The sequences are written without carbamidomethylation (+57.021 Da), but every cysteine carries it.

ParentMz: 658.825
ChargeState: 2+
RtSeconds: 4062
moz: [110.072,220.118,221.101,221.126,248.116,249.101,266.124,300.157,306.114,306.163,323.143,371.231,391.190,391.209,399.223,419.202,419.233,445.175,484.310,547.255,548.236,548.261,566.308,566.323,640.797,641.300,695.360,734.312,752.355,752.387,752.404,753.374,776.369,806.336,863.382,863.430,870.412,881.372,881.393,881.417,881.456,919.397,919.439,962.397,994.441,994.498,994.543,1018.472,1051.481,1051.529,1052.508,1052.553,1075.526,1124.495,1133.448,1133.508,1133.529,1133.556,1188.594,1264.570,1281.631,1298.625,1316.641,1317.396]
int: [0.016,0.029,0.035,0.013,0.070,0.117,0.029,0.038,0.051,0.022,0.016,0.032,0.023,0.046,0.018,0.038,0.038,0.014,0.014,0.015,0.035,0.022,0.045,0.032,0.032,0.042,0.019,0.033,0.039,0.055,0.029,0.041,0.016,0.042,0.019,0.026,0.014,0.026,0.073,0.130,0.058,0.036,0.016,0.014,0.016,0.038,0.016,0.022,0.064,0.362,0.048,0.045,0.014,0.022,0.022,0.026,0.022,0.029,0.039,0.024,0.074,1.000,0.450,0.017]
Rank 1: QHGIEGEFLMR, secure
Mods: none | Elemental formula: C57H89N17O17S | Monoisotopic mass: 1315.6343 Da | Bond coverage: 8 of 10 | Protein match: Universal stress protein (D915_004563, A0A4E0RE35) | Position in protein: 83-93 | Observed mass: 1315.635 Da | Residues the ladder does not order: F8-L9, M10-R11
Peak annotations:
imm(H): 110.072
b_2-H2O: 248.116
b_2-NH3: 249.101
b_2: 266.124
internal-GIE: 300.157
b_3-NH3: 306.114
y_2: 306.163
b_3: 323.143
b_4-NH3: 419.202
b_5-H2O: 547.255
b_5-NH3: 548.236
y_4: 566.308
y_5: 695.360
b_7-NH3: 734.312
y_6: 752.387
b_8-NH3: 881.372
y_7: 881.417
y_8: 994.498
y_9: 1051.529
y_10: 1188.594
prec: 1316.641

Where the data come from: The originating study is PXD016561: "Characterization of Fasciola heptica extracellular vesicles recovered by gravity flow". Sample species: Fasciola hepatica. Recorded for this sample: material: extracellular vesicles from excretory-secretory products; time: adult stage, 5 h culture; extract: gravity flow dialysis isolation. Peptides were produced with trypsin as the protease.